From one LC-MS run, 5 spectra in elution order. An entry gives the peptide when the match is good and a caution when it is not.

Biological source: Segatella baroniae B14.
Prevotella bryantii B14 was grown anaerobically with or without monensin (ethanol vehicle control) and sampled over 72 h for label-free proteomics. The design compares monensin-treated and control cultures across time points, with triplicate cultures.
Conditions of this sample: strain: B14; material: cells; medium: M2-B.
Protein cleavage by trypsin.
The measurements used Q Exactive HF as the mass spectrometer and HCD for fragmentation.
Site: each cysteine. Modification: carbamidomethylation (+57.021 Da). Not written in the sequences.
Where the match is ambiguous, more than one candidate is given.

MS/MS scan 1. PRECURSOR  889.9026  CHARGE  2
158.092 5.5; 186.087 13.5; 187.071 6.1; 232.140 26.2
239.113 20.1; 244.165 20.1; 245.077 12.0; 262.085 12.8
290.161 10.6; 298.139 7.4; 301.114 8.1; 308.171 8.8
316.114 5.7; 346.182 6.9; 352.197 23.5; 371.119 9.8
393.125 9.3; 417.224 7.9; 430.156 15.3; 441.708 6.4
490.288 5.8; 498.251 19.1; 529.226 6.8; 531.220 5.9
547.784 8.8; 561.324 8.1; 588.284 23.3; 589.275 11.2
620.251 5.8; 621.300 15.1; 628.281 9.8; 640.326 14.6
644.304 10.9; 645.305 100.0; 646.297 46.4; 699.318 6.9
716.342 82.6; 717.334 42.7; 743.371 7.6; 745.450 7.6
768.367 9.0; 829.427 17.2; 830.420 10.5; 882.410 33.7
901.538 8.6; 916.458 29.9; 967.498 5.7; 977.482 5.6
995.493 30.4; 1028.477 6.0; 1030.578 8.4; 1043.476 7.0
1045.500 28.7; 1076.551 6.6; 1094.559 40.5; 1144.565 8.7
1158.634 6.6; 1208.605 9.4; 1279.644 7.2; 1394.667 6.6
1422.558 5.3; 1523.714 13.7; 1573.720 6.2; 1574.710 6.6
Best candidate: no confident match

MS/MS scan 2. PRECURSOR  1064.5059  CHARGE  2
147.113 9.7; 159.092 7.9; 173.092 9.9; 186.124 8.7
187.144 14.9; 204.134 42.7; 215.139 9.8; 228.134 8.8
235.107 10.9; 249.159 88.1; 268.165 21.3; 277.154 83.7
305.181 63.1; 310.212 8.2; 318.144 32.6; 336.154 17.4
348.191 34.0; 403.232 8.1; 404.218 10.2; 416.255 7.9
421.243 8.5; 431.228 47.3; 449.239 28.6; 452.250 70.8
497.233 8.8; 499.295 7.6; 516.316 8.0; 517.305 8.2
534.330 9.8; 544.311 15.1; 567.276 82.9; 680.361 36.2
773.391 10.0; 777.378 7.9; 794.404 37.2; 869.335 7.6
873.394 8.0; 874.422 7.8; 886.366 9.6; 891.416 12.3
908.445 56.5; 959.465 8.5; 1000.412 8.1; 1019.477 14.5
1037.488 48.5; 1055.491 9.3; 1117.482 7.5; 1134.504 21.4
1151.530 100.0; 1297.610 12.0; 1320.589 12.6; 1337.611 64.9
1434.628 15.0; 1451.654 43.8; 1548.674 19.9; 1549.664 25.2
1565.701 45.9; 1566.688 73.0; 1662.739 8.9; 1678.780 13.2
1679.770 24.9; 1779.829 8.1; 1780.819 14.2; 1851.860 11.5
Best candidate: LYATLNNWNENNLDFTGK isolated at M+1 (leaning, 70%); or LYATLN(deam)NWNENNLDFTGK (doubtful, 15%)
Source protein: Putative lipoprotein (PBR_1964, D8DWD4)
Interpreted peaks for the leading candidate:
147.113 9.7 "y1"; 159.092 7.9 "Imm-W"; 173.092 9.9 "internal-AT"; 186.124 8.7 "y2-H2O"
187.144 14.9 "internal-TL-CO"; 204.134 42.7 "y2"; 215.139 9.8 "internal-TL"; 228.134 8.8 "internal-LN"
235.107 10.9 "internal-YA"; 249.159 88.1 "a2"; 268.165 21.3 "?"; 277.154 83.7 "b2"
305.181 63.1 "y3"; 310.212 8.2 "?"; 318.144 32.6 "internal-YAT-H2O"; 336.154 17.4 "internal-YAT"
348.191 34.0 "b3"; 403.232 8.1 "?"; 404.218 10.2 "?"; 416.255 7.9 "?"
421.243 8.5 "a4"; 431.228 47.3 "b4-H2O"; 449.239 28.6 "b4"; 452.250 70.8 "y4"
497.233 8.8 "?"; 499.295 7.6 "?"; 516.316 8.0 "?"; 517.305 8.2 "?"
534.330 9.8 "?"; 544.311 15.1 "b5-H2O"; 567.276 82.9 "y5"; 680.361 36.2 "y6"
773.391 10.0 "?"; 777.378 7.9 "y7-NH3"; 794.404 37.2 "y7"; 869.335 7.6 "?"
873.394 8.0 "?"; 874.422 7.8 "?"; 886.366 9.6 "?"; 891.416 12.3 "y8-NH3"
908.445 56.5 "y8"; 959.465 8.5 "b8-NH3"; 1000.412 8.1 "?"; 1019.477 14.5 "y9-H2O"
1037.488 48.5 "y9"; 1055.491 9.3 "p-NH3^2"; 1117.482 7.5 "?"; 1134.504 21.4 "y10-NH3"
1151.530 100.0 "y10"; 1297.610 12.0 "?"; 1320.589 12.6 "y11-NH3"; 1337.611 64.9 "y11"
1434.628 15.0 "y12-NH3"; 1451.654 43.8 "y12"; 1548.674 19.9 "y13-NH3"; 1549.664 25.2 "?"
1565.701 45.9 "y13"; 1566.688 73.0 "?"; 1662.739 8.9 "?"; 1678.780 13.2 "y14"
1679.770 24.9 "y14 M+1"; 1779.829 8.1 "y15"; 1780.819 14.2 "y15 M+1"; 1851.860 11.5 "?"

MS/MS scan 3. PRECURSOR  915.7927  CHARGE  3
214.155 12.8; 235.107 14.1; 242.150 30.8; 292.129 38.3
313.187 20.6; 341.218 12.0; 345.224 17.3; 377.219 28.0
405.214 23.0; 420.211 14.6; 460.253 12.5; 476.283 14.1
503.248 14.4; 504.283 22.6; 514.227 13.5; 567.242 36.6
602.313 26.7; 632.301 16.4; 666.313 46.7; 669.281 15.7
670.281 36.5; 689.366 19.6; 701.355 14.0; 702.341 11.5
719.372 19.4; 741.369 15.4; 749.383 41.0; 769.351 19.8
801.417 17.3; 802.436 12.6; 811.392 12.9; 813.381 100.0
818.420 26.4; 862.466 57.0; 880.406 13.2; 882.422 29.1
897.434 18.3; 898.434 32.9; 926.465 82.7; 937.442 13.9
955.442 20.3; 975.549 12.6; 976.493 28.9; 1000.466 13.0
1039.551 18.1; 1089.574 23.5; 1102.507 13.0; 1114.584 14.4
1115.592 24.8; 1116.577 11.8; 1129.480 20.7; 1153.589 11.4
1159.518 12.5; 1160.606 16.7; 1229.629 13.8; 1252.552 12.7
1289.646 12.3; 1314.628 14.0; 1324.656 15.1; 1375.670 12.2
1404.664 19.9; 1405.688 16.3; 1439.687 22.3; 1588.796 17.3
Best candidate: YAGLVSQVGTTQVDGNNLLFVM(ox)DASK isolated at M+2 (confident, 98%)
Intensity explained: 51%; Backbone bonds with an ion: 14 of 25; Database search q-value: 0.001; Source protein: DUF4923 domain-containing protein (PBR_0721, D8DW53); Stretches of unproven order: Y1-A2, S6-Q7, V8-V13, G15-N16, D23-K26
Interpreted peaks:
214.155 12.8 "?"; 235.107 14.1 "b2"; 242.150 30.8 "internal-AGL"; 292.129 38.3 "b3"
313.187 20.6 "?"; 341.218 12.0 "internal-NLL"; 345.224 17.3 "?"; 377.219 28.0 "a4"
405.214 23.0 "b4"; 420.211 14.6 "y4"; 460.253 12.5 "?"; 476.283 14.1 "?"
503.248 14.4 "y5-CH4SO"; 504.283 22.6 "b5"; 514.227 13.5 "?"; 567.242 36.6 "y5"
602.313 26.7 "y6-CH4SO"; 632.301 16.4 "?"; 666.313 46.7 "y6"; 669.281 15.7 "?"
670.281 36.5 "?"; 689.366 19.6 "?"; 701.355 14.0 "b7-H2O"; 702.341 11.5 "b7-NH3"
719.372 19.4 "b7"; 741.369 15.4 "?"; 749.383 41.0 "y7-CH4SO"; 769.351 19.8 "?"
801.417 17.3 "b8-NH3"; 802.436 12.6 "?"; 811.392 12.9 "?"; 813.381 100.0 "y7"
818.420 26.4 "?"; 862.466 57.0 "y8-CH4SO"; 880.406 13.2 "?"; 882.422 29.1 "?"
897.434 18.3 "?"; 898.434 32.9 "?"; 926.465 82.7 "y8"; 937.442 13.9 "?"
955.442 20.3 "?"; 975.549 12.6 "y9-CH4SO"; 976.493 28.9 "?"; 1000.466 13.0 "?"
1039.551 18.1 "y9"; 1089.574 23.5 "?"; 1102.507 13.0 "?"; 1114.584 14.4 "?"
1115.592 24.8 "?"; 1116.577 11.8 "?"; 1129.480 20.7 "?"; 1153.589 11.4 "y10"
1159.518 12.5 "?"; 1160.606 16.7 "?"; 1229.629 13.8 "?"; 1252.552 12.7 "?"
1289.646 12.3 "?"; 1314.628 14.0 "?"; 1324.656 15.1 "y12"; 1375.670 12.2 "?"
1404.664 19.9 "?"; 1405.688 16.3 "?"; 1439.687 22.3 "y13"; 1588.796 17.3 "?"

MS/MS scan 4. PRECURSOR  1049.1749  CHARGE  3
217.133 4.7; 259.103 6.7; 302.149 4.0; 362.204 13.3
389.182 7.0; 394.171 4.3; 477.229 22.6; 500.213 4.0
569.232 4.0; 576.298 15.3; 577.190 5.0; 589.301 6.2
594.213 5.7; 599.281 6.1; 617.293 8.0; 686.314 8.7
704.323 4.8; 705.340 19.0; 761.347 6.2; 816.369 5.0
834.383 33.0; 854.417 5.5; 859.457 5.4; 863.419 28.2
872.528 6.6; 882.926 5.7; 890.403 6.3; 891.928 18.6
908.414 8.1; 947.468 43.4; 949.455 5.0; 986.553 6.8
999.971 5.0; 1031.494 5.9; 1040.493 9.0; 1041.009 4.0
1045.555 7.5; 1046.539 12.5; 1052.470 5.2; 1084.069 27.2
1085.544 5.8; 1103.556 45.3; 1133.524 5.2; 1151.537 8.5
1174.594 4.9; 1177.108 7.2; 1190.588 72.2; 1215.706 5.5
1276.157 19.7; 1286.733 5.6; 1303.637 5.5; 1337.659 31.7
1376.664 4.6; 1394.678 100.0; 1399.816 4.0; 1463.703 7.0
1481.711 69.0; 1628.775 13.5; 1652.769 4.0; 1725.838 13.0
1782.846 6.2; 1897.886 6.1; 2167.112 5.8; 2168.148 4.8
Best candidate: SGNYGDPTWPYTYNELATKNPLSVLSEK isolated at M+1 (fairly confident, 90%)
Intensity explained: 11%; Backbone bonds with an ion: 7 of 27; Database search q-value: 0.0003; Source protein: Outer membrane protein (PBR_0332, D8DXY3); Stretches of unproven order: S1-N3, Y4-D6, P7-T8, P10-E15, A17-K19, N20-K28
Interpreted peaks:
217.133 4.7 "?"; 259.103 6.7 "b3"; 302.149 4.0 "?"; 362.204 13.3 "?"
389.182 7.0 "?"; 394.171 4.3 "?"; 477.229 22.6 "?"; 500.213 4.0 "?"
569.232 4.0 "?"; 576.298 15.3 "?"; 577.190 5.0 "b6-NH3"; 589.301 6.2 "?"
594.213 5.7 "b6"; 599.281 6.1 "?"; 617.293 8.0 "?"; 686.314 8.7 "?"
704.323 4.8 "?"; 705.340 19.0 "?"; 761.347 6.2 "?"; 816.369 5.0 "?"
834.383 33.0 "?"; 854.417 5.5 "?"; 859.457 5.4 "?"; 863.419 28.2 "?"
872.528 6.6 "?"; 882.926 5.7 "?"; 890.403 6.3 "?"; 891.928 18.6 "?"
908.414 8.1 "?"; 947.468 43.4 "?"; 949.455 5.0 "?"; 986.553 6.8 "y9"
999.971 5.0 "?"; 1031.494 5.9 "?"; 1040.493 9.0 "?"; 1041.009 4.0 "?"
1045.555 7.5 "?"; 1046.539 12.5 "?"; 1052.470 5.2 "?"; 1084.069 27.2 "y19^2"
1085.544 5.8 "?"; 1103.556 45.3 "?"; 1133.524 5.2 "?"; 1151.537 8.5 "?"
1174.594 4.9 "?"; 1177.108 7.2 "y20^2"; 1190.588 72.2 "?"; 1215.706 5.5 "?"
1276.157 19.7 "y22^2"; 1286.733 5.6 "y12"; 1303.637 5.5 "?"; 1337.659 31.7 "?"
1376.664 4.6 "?"; 1394.678 100.0 "?"; 1399.816 4.0 "y13"; 1463.703 7.0 "?"
1481.711 69.0 "?"; 1628.775 13.5 "?"; 1652.769 4.0 "?"; 1725.838 13.0 "?"
1782.846 6.2 "?"; 1897.886 6.1 "?"; 2167.112 5.8 "y19"; 2168.148 4.8 "?"

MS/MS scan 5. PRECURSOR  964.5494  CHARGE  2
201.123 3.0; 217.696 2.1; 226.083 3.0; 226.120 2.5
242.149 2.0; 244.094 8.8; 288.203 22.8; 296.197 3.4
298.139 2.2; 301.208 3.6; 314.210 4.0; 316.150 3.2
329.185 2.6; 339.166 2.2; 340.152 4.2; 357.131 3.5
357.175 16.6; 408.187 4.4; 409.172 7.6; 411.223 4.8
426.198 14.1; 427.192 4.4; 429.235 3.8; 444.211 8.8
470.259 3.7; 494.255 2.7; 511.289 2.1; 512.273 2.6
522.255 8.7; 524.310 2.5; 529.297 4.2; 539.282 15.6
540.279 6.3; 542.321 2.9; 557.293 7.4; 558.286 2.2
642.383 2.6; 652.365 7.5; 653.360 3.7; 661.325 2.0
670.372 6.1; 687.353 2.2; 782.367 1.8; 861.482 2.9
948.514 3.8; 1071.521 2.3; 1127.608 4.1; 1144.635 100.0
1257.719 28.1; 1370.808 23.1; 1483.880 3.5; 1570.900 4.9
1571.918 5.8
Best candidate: QDLSIIIPVSPFTIDLR isolated at M+1 (confident, 99%)
Intensity explained: 79%; Backbone bonds with an ion: 9 of 16; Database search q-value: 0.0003; Source protein: TonB-dependent receptor domain protein (PBR_0805, D8E0I0); Stretches of unproven order: Q1-D2, P8-V9, P11-D15, L16-R17
Interpreted peaks:
201.123 3.0 "internal-LS"; 217.696 2.1 "?"; 226.083 3.0 "b2-H2O"; 226.120 2.5 "?"
242.149 2.0 "?"; 244.094 8.8 "b2"; 288.203 22.8 "y2"; 296.197 3.4 "internal-LSI-H2O"
298.139 2.2 "internal-DLS-H2O"; 301.208 3.6 "?"; 314.210 4.0 "internal-LSI"; 316.150 3.2 "internal-DLS"
329.185 2.6 "a3"; 339.166 2.2 "b3-H2O"; 340.152 4.2 "b3-NH3"; 357.131 3.5 "?"
357.175 16.6 "b3"; 408.187 4.4 "?"; 409.172 7.6 "?"; 411.223 4.8 "?"
426.198 14.1 "b4-H2O"; 427.192 4.4 "?"; 429.235 3.8 "internal-DLSI"; 444.211 8.8 "b4"
470.259 3.7 "?"; 494.255 2.7 "?"; 511.289 2.1 "?"; 512.273 2.6 "?"
522.255 8.7 "?"; 524.310 2.5 "?"; 529.297 4.2 "a5"; 539.282 15.6 "b5-H2O"
540.279 6.3 "?"; 542.321 2.9 "?"; 557.293 7.4 "b5"; 558.286 2.2 "?"
642.383 2.6 "a6"; 652.365 7.5 "b6-H2O"; 653.360 3.7 "b6-NH3"; 661.325 2.0 "?"
670.372 6.1 "b6"; 687.353 2.2 "?"; 782.367 1.8 "?"; 861.482 2.9 "y7"
948.514 3.8 "y8"; 1071.521 2.3 "?"; 1127.608 4.1 "y10-NH3"; 1144.635 100.0 "y10"
1257.719 28.1 "y11"; 1370.808 23.1 "y12"; 1483.880 3.5 "y13"; 1570.900 4.9 "y14"
1571.918 5.8 "?"